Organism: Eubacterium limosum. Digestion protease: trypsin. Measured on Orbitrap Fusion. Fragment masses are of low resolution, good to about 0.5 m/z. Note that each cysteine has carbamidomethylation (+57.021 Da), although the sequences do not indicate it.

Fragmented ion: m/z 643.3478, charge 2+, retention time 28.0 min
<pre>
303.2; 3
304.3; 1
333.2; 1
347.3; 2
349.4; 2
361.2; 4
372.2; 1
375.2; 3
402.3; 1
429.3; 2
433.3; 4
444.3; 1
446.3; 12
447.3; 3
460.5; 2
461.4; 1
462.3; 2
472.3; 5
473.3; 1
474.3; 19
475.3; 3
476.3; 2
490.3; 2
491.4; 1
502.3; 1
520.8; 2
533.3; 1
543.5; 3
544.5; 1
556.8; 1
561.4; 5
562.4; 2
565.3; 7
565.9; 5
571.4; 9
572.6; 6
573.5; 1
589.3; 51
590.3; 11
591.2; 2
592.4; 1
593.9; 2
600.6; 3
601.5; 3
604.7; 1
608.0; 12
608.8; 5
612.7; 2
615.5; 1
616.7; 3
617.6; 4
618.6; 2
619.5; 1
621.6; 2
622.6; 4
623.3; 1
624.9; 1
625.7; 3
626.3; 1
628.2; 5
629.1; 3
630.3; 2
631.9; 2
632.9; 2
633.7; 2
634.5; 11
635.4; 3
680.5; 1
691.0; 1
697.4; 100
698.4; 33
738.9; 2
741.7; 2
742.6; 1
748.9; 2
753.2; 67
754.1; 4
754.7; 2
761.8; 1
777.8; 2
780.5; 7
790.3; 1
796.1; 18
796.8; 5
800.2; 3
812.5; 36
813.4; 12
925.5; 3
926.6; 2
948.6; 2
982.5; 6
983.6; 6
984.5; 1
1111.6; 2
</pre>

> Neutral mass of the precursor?
Result 1284.681 Da; calc: (m/z − 1.00728) × 2.

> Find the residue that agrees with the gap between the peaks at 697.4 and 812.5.
The difference is 115.1, which corresponds to aspartate (D), residue mass 115.0.

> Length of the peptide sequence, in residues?
Its length is 12 residues.

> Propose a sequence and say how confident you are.
#1 VGFGIDPPTVQR | 0.99

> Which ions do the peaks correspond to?
697.4: y6; 589.3: b6; 812.5: y7; 698.4: y6 iso1; 474.3: b5; 813.4: y7 iso1; 446.3: a5; 634.5: p-H2O++; 590.3: b6 iso1; 571.4: b6-H2O; 565.3: y10++; 983.6: b10; 982.5: y9; 561.4: a6; 361.2: b4; 925.5: y8; 475.3: b5 iso1; 303.2: y2; 926.6: y8 iso1; 984.5: b10 iso1